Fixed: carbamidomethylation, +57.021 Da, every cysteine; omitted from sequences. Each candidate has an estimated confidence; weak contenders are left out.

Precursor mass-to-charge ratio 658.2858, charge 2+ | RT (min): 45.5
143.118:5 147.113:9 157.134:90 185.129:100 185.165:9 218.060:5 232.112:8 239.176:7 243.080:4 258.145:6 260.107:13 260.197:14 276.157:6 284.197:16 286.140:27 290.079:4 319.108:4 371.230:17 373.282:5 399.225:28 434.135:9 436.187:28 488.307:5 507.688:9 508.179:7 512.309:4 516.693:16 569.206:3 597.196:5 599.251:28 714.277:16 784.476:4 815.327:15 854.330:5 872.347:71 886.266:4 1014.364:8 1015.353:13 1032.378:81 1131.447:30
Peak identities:
147.113	y1
276.157	y2
436.187	y3
599.251	y4
714.277	y5
815.327	y6
872.347	y7
1032.378	y8
516.693	y8++
1131.447	y9
185.129	b2
284.197	b3
258.145	y2-H2O
854.330	y7-H2O
1014.364	y8-H2O
1015.353	y8-NH3
507.688	y8-H2O++
508.179	y8-NH3++
157.134	a2
218.060	internal CG
232.112	internal VC-CO
260.107	internal VC
290.079	internal CE
319.108	internal CGT
434.135	internal CGTD
Best hit: ALVCGTDYCEK
ID confidence: confident, 99%
Other possibilities: none close
Theoretical neutral mass: 1314.5584 Da | Mass error: -1.0 ppm | Share of listed intensity explained: 81% | Observed mass: 1314.557 Da | Stretches of unproven order: A1-L2

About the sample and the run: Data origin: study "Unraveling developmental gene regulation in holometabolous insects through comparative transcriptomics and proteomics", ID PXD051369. The sample was obtained from Bombyx mori. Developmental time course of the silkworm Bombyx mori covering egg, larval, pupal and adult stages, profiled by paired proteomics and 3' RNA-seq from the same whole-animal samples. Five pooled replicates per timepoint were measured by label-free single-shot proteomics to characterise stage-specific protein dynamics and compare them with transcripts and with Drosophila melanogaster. Digestion was done with trypsin. MS instrument: Orbitrap Exploris 480 | fragmentation: HCD.